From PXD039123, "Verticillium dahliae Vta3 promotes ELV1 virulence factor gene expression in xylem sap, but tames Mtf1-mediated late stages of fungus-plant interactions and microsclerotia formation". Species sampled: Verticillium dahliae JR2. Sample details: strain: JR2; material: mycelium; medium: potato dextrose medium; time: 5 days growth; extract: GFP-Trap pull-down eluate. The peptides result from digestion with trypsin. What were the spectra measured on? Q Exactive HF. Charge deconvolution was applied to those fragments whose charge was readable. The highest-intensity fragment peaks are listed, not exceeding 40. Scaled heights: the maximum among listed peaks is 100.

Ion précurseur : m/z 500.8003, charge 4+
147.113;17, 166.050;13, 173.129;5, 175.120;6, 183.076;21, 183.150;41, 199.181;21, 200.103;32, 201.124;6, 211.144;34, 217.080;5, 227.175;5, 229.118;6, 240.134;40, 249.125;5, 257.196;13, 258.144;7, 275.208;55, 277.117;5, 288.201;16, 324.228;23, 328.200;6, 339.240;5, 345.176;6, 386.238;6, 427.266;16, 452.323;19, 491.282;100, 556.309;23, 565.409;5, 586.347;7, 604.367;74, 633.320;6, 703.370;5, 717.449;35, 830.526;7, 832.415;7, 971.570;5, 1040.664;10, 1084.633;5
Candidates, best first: {"AQKVEFEKPLILLSEKK": "99%"}
Theoretical neutral mass: 1999.1718 Da | Error: +0.2 ppm | Backbone bonds with an ion: 13 of 16 | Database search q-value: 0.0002
Ions assigned:
147.113,y1 +K
275.208,y2 +K
491.282,y4 +SE
604.367,y5 +L
717.449,y6 +L
830.526,y7 +I
1040.664,y9 +PL
200.103,b2 +AQ
328.200,b3 +K
427.266,b4 +V
556.309,b5 +E
703.370,b6 +F
832.415,b7 +E
257.196,y2-H2O
386.238,y3-H2O
183.076,b2-NH3
173.129,int(LS-CO)
183.150,int(PL-CO)
199.181,int(LI-CO)
201.124,int(LS)
211.144,int(PL)
217.080,int(SE)
227.175,int(LI)
229.118,int(VE)
240.134,int(EK-H2O)
249.125,int(EF-CO)
258.144,int(EK)
277.117,int(EF)
324.228,int(PLI)
339.240,int(KPL)
345.176,int(SEK)
452.323,int(KPLI)